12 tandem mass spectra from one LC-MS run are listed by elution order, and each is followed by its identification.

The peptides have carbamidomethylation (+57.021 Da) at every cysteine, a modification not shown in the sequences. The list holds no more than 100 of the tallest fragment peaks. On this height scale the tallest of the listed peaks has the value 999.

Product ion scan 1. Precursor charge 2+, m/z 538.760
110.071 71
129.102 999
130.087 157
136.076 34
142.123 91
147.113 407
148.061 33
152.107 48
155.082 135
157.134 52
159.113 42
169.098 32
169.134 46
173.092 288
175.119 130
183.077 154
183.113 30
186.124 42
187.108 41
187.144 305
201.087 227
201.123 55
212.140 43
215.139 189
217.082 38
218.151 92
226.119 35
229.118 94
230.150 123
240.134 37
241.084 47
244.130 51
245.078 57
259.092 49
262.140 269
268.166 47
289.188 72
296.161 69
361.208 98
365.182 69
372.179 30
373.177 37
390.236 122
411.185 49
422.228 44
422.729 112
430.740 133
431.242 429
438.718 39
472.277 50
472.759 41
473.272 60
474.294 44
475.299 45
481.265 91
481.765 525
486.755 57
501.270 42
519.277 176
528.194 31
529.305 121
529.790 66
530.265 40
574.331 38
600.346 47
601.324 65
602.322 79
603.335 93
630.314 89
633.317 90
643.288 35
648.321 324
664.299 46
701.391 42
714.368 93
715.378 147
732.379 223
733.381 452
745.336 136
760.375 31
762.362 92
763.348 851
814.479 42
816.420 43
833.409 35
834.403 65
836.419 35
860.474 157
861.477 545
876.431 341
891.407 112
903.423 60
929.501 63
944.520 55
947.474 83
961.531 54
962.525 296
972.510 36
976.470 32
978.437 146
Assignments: y1-18 (129.102), y7 (763.348), y1 (147.113), y8 (876.431), y6 (648.321), a2 (173.092), b2 (201.087), y5 (519.277), y1-17 (130.087), b2-18 (183.077), y7-18 (745.336), y4 (390.236), y2 (218.151), y6-18 (630.314), y9 (947.474), y3 (289.188), b3-18 (296.161), y2-17 (201.123), internal-TAA (244.130), b4-18 (411.185), y5-18 (501.270), y8^2+ (438.718), internal-TAA-18 (226.119)
Top hit: EALDEETAAK
Estimated confidence: very strong
PTMs: none | Calculated monoisotopic mass: 1075.5033 Da | Precursor neutral mass: 1075.505 Da
Probably co-isolated: LTKEEIVDK, charge 2, m/z 537.81; its peaks: b2 (215.139), y2 (262.140), y3 (361.208), b4 (472.277), y4 (474.294), b5 (601.324), y5 (603.335), y6 (732.379), y7 (860.474)

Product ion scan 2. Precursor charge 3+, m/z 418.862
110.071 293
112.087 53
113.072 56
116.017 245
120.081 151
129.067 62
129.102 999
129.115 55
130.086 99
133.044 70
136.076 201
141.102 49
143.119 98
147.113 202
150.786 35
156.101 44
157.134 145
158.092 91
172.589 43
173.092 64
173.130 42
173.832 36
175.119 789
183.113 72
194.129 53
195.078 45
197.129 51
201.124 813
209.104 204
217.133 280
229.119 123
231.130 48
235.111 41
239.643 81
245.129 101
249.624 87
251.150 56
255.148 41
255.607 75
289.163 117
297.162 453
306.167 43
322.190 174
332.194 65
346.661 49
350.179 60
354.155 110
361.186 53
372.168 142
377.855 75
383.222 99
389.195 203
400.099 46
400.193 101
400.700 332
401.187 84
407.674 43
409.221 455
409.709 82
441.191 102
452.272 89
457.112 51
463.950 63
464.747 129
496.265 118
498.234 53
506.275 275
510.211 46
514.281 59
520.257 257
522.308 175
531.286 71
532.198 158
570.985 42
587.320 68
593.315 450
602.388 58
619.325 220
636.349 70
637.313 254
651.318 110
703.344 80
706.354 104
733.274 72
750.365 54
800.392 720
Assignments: y1 (175.119), y3 (409.221), immonium H (110.071), y5-17 (619.325), b2 (209.104), immonium Y (136.076), y4 (522.308), y2 (322.190), b4 (532.198), immonium F (120.081), b3 (372.168), b3-18 (354.155), y6-17 (706.354), y1-17 (158.092), b6 (733.274), immonium C(cam) (133.044), y5 (636.349), immonium R (129.115), immonium R-17 (112.087)
Top hit: HAYCSNLSFR
Estimated confidence: very strong
PTMs: only the fixed ones | Calculated monoisotopic mass: 1253.5611 Da | Precursor neutral mass: 1253.564 Da

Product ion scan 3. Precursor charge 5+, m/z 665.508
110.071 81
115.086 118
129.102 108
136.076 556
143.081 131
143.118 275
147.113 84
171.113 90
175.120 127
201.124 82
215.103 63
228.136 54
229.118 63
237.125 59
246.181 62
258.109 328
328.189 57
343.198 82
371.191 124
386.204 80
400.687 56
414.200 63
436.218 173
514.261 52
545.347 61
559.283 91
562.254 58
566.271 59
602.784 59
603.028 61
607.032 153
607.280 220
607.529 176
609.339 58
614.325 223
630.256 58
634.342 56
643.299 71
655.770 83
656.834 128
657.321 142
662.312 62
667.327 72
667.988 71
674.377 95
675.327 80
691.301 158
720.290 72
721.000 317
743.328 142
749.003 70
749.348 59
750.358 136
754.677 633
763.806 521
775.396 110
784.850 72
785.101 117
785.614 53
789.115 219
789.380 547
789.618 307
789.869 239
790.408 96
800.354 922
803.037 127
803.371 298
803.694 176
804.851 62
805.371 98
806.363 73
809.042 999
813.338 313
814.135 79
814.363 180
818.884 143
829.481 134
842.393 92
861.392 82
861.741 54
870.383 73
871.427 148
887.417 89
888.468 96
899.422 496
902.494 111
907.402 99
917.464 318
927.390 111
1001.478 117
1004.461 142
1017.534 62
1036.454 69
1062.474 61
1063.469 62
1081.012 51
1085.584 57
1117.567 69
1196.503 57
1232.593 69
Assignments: y19^3+ (809.042), b8 (800.354), y18^3+ (754.677), immonium Y (136.076), b9 (899.422), y17^3+ (721.000), a2 (143.118), a9 (871.427), y13^2+ (818.884), b7 (743.328), y12^2+ (750.358), y1 (175.120), y8 (902.494), y6 (674.377), b2 (171.113), y14^2+ (887.417), immonium H (110.071), y7-18^2+ (386.204), b10 isotope (1063.469), b10 (1062.474), y5 (545.347), b8^2+ (400.687), y17^2+ (1081.012)
Top hit: AVDRGDEGVYTCNLHHHYCHLDESLAVR
Estimated confidence: strong
PTMs: only the fixed ones | Calculated monoisotopic mass: 3322.4996 Da | Precursor neutral mass: 3322.504 Da

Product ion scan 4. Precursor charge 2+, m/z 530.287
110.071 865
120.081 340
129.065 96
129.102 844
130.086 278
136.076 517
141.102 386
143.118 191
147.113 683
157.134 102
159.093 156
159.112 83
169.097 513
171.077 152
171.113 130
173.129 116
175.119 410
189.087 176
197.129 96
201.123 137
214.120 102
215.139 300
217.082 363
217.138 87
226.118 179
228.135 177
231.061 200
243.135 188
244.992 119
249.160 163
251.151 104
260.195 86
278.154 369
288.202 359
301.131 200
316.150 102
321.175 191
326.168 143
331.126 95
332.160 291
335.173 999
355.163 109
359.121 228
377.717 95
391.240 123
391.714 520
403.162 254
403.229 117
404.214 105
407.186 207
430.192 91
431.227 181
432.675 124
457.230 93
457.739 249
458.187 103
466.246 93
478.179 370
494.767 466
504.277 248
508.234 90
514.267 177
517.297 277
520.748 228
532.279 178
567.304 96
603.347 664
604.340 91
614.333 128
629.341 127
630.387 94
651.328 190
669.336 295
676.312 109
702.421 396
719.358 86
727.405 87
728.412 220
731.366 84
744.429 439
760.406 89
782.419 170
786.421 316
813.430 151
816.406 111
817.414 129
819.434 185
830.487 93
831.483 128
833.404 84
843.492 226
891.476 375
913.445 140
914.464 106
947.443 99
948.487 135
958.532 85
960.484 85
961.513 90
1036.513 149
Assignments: y1-18 (129.102), y1 (147.113), y6 (744.429), b2 (217.082), y1-17 (130.086), y4 (517.297), y7 (843.492), a2 (189.087), y3 (404.214), b3 (316.150), y5 (630.387), b4 (430.192), y6-17 (727.405)
Top hit: TDVNILQEK
Estimated confidence: strong
PTMs: none | Calculated monoisotopic mass: 1058.5608 Da | Precursor neutral mass: 1058.559 Da

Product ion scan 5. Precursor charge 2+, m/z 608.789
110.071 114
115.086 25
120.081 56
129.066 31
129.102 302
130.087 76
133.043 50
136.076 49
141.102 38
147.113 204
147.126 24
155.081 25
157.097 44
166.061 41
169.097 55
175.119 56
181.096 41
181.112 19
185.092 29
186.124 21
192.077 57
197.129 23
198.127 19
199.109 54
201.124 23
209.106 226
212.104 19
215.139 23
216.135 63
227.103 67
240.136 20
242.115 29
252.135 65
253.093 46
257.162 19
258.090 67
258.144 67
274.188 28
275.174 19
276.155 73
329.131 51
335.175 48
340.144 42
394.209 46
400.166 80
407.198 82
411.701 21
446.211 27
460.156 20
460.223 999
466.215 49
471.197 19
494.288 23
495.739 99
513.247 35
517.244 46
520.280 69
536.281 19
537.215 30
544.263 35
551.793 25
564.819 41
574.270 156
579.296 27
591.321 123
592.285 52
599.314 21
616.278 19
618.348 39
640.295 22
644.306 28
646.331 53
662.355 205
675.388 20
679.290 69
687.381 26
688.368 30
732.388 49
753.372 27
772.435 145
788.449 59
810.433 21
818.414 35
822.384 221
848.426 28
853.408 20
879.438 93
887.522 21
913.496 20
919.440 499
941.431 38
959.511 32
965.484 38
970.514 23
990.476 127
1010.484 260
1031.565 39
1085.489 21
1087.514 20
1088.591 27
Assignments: y8^2+ (460.223), y8 (919.440), y1-18 (129.102), y7 (822.384), y6 (662.355), y1 (147.113), y9 (990.476), y5 (591.321), y9^2+ (495.739), y3 (407.198), internal-APCA (400.166), y1-17 (130.087), y2 (276.155), b7-18 (679.290), y4 (520.280), y2-18 (258.144), b2 (227.103), internal-PC (258.090), internal-PA (169.097), a2 (199.109), immonium C(cam) (133.043), internal-PA-28 (141.102), b9 (941.431), y10^2+ (544.263), internal-PCAAL (513.247), b5-18 (537.215), y7^2+ (411.701), y10 (1087.514)
Top hit: EPAPCAALMEK
Estimated confidence: very strong
PTMs: only the fixed ones | Calculated monoisotopic mass: 1215.5628 Da | Precursor neutral mass: 1215.563 Da

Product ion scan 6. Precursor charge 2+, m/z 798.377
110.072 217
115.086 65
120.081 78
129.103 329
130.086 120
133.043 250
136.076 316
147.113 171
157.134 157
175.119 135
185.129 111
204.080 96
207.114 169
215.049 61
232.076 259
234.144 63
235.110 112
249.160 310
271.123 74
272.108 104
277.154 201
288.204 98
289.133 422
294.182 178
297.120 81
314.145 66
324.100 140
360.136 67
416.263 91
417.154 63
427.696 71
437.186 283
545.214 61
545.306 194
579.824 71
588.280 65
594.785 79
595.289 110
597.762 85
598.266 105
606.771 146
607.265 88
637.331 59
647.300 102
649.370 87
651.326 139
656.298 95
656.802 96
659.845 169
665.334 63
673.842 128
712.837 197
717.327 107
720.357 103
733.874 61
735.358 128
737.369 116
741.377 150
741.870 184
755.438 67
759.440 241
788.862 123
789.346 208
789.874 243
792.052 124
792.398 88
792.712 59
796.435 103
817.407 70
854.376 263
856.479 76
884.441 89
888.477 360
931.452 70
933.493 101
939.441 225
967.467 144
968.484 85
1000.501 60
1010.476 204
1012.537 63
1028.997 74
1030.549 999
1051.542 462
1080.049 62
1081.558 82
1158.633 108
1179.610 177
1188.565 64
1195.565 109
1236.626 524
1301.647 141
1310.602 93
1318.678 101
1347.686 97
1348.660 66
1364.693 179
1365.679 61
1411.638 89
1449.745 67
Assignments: y10 (1236.626), y8 (1051.542), y7 (888.477), immonium Y (136.076), b2 (232.076), immonium C(cam) (133.043), parent-17^2+ (789.874), y6 (759.440), y4 (545.306), y11 (1364.693), y9 (1179.610), y1 (175.119), y11-18^2+ (673.842), y2 (288.204), a2 (204.080), y3 (416.263), b3 (360.136), internal-QGQ (314.145), b4 (417.154), b5 (545.214)
Top hit: ACQGQYETIEQLR
Estimated confidence: very strong
PTMs: only the fixed ones | Calculated monoisotopic mass: 1594.7410 Da | Precursor neutral mass: 1594.739 Da

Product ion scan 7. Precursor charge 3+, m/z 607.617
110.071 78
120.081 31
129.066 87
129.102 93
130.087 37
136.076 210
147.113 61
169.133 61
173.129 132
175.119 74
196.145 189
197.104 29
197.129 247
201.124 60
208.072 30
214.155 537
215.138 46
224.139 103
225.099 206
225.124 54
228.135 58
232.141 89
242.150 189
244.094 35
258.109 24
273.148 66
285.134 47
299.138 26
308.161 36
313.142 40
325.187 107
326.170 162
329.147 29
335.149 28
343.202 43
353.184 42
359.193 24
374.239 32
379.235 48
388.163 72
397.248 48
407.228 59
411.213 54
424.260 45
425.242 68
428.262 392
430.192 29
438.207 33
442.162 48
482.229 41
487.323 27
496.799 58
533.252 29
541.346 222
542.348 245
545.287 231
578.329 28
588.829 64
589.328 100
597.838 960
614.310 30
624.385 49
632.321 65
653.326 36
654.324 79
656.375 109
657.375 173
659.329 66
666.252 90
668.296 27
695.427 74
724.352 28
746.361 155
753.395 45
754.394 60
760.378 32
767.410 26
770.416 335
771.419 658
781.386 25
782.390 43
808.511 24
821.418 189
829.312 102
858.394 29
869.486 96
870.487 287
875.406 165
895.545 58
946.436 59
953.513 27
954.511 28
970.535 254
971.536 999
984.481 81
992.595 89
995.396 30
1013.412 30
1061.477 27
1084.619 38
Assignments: y4 (545.287), b7 (875.406), y6 (746.361), immonium H (110.071), y1 (175.119), y4^2+ (273.148), y5 (659.329), b5 (632.321), b8 (946.436), b2 (285.134), b7^2+ (438.207), b6 (760.378), immonium F (120.081), b5-18 (614.310), b4 (533.252), y2 (335.149), y9 (1061.477)
Top hit: FHTFVQDAESNPLCR
Estimated confidence: strong
PTMs: only the fixed ones | Calculated monoisotopic mass: 1819.8312 Da | Precursor neutral mass: 1819.829 Da

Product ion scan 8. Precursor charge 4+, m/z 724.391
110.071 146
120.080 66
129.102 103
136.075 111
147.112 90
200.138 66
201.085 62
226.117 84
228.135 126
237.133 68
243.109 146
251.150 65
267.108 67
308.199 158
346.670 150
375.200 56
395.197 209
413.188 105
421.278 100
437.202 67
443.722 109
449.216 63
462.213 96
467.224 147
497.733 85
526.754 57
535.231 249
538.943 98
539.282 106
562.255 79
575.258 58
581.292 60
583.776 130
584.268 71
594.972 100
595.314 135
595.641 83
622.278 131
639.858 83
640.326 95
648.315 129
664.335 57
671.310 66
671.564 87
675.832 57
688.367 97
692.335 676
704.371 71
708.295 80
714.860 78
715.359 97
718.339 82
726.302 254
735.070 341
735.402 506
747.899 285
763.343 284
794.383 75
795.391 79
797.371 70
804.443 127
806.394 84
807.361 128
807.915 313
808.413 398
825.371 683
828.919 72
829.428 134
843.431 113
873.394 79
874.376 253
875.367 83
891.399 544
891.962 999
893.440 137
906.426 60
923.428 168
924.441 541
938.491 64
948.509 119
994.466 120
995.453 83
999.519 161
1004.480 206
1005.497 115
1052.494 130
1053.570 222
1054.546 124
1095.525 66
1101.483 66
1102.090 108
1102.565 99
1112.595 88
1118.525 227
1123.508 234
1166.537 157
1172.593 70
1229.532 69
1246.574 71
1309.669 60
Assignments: y16^2+ (891.962), b6 (692.335), y20^3+ isotope (735.402), y14^2+ isotope (808.413), y20^3+ (735.070), y14^2+ (807.915), y19^2+ (1053.570), b7^2+ (395.197), b9 (999.519), b6^2+ (346.670), b4 (467.224), immonium H (110.071), y17^2+ (948.509), y15^2+ (843.431), b8^2+ (443.722), y20^2+ (1102.090), internal-PPLL (421.278), y16^3+ (594.972), y14^3+ (538.943), y12-17^2+ (715.359), y6 (688.367), b10 (1112.595), y12-18^2+ (714.860), b2 (237.133), immonium F (120.080), b4-18 (449.216), y11 (1309.669), a6 (664.335)
Top hit: HVETPQPPLLPAPAHHSFHLALSNQR
Estimated confidence: strong
PTMs: none | Calculated monoisotopic mass: 2893.5100 Da | Precursor neutral mass: 2893.535 Da

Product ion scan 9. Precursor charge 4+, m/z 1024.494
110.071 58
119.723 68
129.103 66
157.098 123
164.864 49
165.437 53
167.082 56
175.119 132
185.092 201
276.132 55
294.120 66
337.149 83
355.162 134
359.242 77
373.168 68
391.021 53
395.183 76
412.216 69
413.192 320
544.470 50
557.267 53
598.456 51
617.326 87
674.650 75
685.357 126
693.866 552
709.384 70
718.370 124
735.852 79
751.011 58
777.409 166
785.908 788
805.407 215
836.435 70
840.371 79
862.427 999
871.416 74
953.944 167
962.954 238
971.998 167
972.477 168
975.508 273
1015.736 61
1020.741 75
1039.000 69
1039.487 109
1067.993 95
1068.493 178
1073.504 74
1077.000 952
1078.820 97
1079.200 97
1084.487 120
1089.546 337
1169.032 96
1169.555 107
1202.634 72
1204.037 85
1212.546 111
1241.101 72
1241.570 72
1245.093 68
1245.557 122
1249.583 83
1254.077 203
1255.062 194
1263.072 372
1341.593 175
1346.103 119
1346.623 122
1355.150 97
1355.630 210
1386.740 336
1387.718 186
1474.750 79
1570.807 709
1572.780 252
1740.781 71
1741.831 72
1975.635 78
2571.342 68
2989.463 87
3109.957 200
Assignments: y8 (862.427), b19^2+ (1077.000), y15^2+ (785.908), y15 (1570.807), y13^2+ (693.866), b23^2+ (1263.072), y10 (1089.546), y13 (1386.740), b3 (413.192), y9 (975.508), b17^2+ (962.954), y7 (805.407), b23-18^2+ (1254.077), internal-PS (185.092), b19-17^2+ (1068.493), b11 (1341.593), b17-18^2+ (953.944), y19^2+ (971.998), y15-17^2+ (777.409), y1 (175.119), y13-17^2+ (685.357), y6 (718.370), internal-PS-28 (157.098), b25-17^2+ (1346.623), b9 (1084.487), b25-18^2+ (1346.103), b10 (1212.546), y23-17^2+ (1169.555), b21^2+ (1169.032), b19-18^2+ (1067.993), y5 (617.326), b22-17^2+ (1204.037), b7 (840.371), y3 (359.242), b3-18 (395.183), b18^3+ (674.650), y17-17 (1741.831), y11 (1202.634), b15 (1740.781), y16^2+ (836.435), internal-PSLN (412.216), immonium H (110.071), internal-PS-18 (167.082), b2 (276.132)
Top hit: FQHPNTDMLQEKPSSPSPMPSSTPSPSLNLGSTEEAIR
Estimated confidence: very strong
PTMs: none | Calculated monoisotopic mass: 4093.9361 Da | Precursor neutral mass: 4093.947 Da

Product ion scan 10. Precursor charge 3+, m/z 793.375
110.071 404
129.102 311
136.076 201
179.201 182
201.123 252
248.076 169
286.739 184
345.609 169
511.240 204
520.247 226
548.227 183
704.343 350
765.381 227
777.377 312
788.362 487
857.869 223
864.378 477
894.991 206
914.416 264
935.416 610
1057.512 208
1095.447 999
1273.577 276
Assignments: y9 (1095.447), y8 (935.416), y7 (864.378), y6 (704.343), y1-18 (129.102), internal-IS (201.123), b9-18^2+ (520.247), y9^2+ (548.227)
Top hit: QKPISIDCDLLCACDLAEEK
Estimated confidence: strong
PTMs: only the fixed ones | Calculated monoisotopic mass: 2377.0964 Da | Precursor neutral mass: 2377.103 Da

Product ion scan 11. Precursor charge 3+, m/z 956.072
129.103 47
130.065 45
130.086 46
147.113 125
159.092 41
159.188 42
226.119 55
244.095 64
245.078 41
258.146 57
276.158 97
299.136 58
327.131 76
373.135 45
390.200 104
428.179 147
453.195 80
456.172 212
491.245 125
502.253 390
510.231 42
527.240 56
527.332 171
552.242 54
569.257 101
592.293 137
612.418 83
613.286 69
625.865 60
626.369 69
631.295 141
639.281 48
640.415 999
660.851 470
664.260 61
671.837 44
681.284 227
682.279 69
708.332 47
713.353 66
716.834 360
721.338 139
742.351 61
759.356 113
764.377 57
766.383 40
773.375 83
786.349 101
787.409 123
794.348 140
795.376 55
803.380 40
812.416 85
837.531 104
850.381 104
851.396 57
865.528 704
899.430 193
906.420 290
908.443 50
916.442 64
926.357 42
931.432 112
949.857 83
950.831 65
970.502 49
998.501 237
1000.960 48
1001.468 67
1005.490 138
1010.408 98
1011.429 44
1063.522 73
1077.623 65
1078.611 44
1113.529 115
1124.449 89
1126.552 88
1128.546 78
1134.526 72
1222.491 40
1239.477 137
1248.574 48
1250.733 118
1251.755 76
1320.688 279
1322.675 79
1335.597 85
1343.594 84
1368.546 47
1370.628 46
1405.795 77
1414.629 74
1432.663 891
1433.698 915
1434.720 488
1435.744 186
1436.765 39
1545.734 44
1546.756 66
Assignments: b8 (998.501), b7 (899.430), y6 (721.338), y10 (1239.477), y5 (592.293), y1 (147.113), y4 (491.245), y3 (390.200), y7 (850.381), b6 (786.349), y8 (1010.408), y2 (276.158), y9 (1124.449), b9 (1126.552), y2-18 (258.146), a8 (970.502), b5 (639.281), y1-18 (129.103), y1-17 (130.086), b11 (1370.628), y15-17^2+ (926.357), b4 (510.231), immonium W (159.092)
Top hit: WPPEEFLVQEDEQDNCEETTNEK
Estimated confidence: very strong
PTMs: only the fixed ones | Calculated monoisotopic mass: 2865.1923 Da | Precursor neutral mass: 2865.194 Da
Probably co-isolated: RVSAILPGAPDNELPSNEVFQEPEEK, charge 3, m/z 955.82; its peaks: y4 (502.253), b5 (527.332), y5 (631.295), b6 (640.415), y6 (759.356), b9 (865.528), y7 (906.420), y8 (1005.490), y9 (1134.526), y10 (1248.574), b13 (1320.688), y12 (1432.663)

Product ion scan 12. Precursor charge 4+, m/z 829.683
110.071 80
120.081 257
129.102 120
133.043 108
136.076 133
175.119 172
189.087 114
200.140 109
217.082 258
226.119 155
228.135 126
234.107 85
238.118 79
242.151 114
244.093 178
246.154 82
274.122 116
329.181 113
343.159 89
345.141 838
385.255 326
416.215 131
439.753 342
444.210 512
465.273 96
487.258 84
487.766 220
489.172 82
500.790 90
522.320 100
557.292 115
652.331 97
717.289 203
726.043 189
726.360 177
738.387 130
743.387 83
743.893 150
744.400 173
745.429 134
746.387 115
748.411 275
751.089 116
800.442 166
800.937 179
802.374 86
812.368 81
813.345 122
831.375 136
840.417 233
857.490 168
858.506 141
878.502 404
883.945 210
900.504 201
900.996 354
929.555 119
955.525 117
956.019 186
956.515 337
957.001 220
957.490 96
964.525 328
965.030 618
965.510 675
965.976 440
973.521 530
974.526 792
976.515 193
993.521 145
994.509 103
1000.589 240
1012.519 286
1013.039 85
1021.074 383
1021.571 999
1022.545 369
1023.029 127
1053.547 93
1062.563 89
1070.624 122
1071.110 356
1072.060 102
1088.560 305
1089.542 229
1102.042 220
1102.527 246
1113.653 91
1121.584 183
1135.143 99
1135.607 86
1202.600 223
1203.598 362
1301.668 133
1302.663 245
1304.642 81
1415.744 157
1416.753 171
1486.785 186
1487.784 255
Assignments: b2-18^2+ (120.081), b9 (1000.589), y15^2+ (840.417), y19^2+ (1102.042), y16^2+ (883.945), b7 (858.506), b6 (745.429), immonium Y (136.076), y1-18 (129.102), b8 (929.555), y6 (746.387), immonium C(cam) (133.043), b8^2+ (465.273), b10 (1113.653), b9^2+ (500.790), immonium H (110.071)
Top hit: KQVFELLAALCIYSPEGHALTLDALDHYK
Estimated confidence: strong
PTMs: only the fixed ones | Calculated monoisotopic mass: 3314.7009 Da | Precursor neutral mass: 3314.703 Da

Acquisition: Sample origin: Mus musculus. Recorded for this sample: material: primary myoblasts; genotype: floxed control (Tnf flox); time: 2 days differentiation; extract: cytoplasmic protein fraction. The digestion used trypsin. Acquired on Orbitrap Exploris 480 with HCD.